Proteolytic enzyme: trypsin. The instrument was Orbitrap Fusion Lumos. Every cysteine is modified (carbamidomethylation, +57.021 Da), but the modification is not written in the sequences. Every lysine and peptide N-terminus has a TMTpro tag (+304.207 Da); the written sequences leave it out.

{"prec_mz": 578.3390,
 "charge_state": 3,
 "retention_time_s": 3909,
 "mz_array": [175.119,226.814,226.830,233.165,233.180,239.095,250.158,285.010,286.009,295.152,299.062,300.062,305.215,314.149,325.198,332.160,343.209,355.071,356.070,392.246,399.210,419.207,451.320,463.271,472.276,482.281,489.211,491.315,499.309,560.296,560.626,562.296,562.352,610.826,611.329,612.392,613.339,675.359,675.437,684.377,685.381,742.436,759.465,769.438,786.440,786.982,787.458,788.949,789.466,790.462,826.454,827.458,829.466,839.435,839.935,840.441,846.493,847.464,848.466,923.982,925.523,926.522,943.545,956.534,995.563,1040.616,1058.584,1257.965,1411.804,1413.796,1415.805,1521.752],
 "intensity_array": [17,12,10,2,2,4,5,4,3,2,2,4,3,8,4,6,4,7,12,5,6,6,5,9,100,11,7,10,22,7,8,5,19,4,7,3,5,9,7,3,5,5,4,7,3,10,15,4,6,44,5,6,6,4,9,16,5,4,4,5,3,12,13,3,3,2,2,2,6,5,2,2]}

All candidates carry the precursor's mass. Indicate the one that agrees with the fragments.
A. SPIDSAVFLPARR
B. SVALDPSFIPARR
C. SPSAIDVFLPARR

Answer: B

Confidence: near certain
Peak identities:
472.276: y8 2+
790.462: b5
499.309: y4
562.352: b3
175.119: y1
943.545: y8
926.522: y8-NH3
482.281: y4-NH3
491.315: b2
463.271: y8-H2O 2+
314.149: PSF-H2O internal
675.437: b4
829.466: y7-NH3
332.160: PSF internal
742.436: y6-NH3
392.246: b1
613.339: y11-NH3 2+
250.158: y4 2+
846.493: y7
759.465: y6
325.198: PAR internal
305.215: intact tag
612.392: y5
956.534: b7-H2O
Likely also present: YELHHHVQITDPAIVAAATLSHR, charge 5, m/z 577.52; its peaks: y3 399.210, y6 684.377, y8 826.454, b4 847.464, y9 925.523